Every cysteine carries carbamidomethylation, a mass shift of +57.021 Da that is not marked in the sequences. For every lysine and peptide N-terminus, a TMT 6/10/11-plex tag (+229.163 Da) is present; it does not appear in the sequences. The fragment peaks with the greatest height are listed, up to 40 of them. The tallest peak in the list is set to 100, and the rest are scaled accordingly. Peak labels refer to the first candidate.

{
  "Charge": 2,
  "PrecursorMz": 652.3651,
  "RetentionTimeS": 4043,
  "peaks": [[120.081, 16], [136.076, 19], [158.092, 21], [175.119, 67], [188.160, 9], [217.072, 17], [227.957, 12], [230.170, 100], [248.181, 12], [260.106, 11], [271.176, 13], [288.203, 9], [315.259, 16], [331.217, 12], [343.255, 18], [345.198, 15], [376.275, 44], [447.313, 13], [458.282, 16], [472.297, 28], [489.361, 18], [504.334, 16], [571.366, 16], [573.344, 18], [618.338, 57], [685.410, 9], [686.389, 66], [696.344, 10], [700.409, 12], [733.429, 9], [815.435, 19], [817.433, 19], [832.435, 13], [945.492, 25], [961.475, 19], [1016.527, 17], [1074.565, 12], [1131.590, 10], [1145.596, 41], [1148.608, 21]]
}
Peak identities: y1 175.119; y2 288.203; y5 618.338; y7 832.435; y8 961.475; b1 343.255; b2 472.297; b3 571.366; b4 686.389; b5 817.433; b6 945.492; b7 1016.527; y1-NH3 158.092; y2-NH3 271.176; a1 315.259; int. MQ 260.106; whole tag 230.170
Peptide: LEVN[Deamidated]MQALR
P(correct): 99%
PTMs: deamidation on N4
Explained intensity: 58%
Source protein: Myosin heavy chain, non-muscle (zip, Q99323)
Organism: Drosophila melanogaster
Residues whose order the peaks leave open: none

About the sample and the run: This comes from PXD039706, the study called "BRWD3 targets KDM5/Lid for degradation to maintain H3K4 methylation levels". Organism(s): Drosophila melanogaster. Recorded for this sample: material: embryos; time: 18-24 h after egg laying; extract: anti-HA immunoprecipitation; mixed conditions: BRWD3-HA IP and Oregon-R control IP, 3 replicates each. Enzymatic digestion was performed using trypsin. Which instrument and fragmentation? Orbitrap Fusion and HCD.